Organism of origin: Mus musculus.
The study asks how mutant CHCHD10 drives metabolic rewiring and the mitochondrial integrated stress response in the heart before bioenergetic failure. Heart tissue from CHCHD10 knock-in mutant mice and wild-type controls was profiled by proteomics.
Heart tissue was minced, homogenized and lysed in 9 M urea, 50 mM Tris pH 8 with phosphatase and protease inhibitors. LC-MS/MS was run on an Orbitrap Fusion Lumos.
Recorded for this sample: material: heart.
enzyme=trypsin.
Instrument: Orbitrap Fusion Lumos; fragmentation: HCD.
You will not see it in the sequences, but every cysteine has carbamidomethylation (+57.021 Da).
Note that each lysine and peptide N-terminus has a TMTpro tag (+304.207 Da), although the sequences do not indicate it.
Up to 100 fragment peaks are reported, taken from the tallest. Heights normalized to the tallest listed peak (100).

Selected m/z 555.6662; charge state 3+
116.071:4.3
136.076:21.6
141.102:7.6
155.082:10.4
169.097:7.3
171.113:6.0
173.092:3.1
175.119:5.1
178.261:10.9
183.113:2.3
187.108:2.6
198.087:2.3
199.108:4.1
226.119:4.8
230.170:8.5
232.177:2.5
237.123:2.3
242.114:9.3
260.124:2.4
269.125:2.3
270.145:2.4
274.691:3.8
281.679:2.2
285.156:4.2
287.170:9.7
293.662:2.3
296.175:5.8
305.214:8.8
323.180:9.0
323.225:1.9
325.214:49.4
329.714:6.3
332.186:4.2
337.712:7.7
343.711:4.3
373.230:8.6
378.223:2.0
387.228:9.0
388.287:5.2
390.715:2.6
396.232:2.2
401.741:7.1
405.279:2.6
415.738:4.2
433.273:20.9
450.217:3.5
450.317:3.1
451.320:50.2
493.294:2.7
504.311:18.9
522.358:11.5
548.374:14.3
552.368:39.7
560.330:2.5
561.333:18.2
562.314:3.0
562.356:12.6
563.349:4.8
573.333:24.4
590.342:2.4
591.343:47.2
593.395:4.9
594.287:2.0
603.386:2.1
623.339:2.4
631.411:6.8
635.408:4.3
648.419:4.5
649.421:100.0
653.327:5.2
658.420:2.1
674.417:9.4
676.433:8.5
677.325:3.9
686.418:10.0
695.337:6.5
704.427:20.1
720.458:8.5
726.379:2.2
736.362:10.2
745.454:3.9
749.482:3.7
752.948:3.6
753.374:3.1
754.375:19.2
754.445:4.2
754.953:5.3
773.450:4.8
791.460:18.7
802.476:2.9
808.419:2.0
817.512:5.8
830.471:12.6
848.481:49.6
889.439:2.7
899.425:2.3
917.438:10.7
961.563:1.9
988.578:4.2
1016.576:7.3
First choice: QASISGPAPTK [99%]
Modifications: only the fixed ones
Chemical formula: C61[13C]14H127N15[15N]4O22
Explained intensity: 61%
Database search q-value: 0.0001
Protein match: Synapsin-1 (Syn1, O88935)
Position in protein: 566-576
Organism: Mus musculus
Order not fixed by the main ion series: none
Annotation:
mz,ion
141.102,internal PA-CO
155.082,internal GP
169.097,internal PA
171.113,internal PT-CO
199.108,internal PT
226.119,internal GPA
242.114,internal SGP
270.145,internal APT
305.214,cleaved tag
325.214,y3 2+
405.279,a1
433.273,b1
451.320,y1
504.311,b2
552.368,y2
563.349,a3
573.333,b3-H2O
591.343,b3
631.411,y3-H2O
649.421,y3
676.433,a4
686.418,b4-H2O
704.427,b4
720.458,y4
773.450,b5-H2O
791.460,b5
817.512,y5
830.471,b6-H2O
848.481,b6
961.563,y7
988.578,a8
1016.576,b8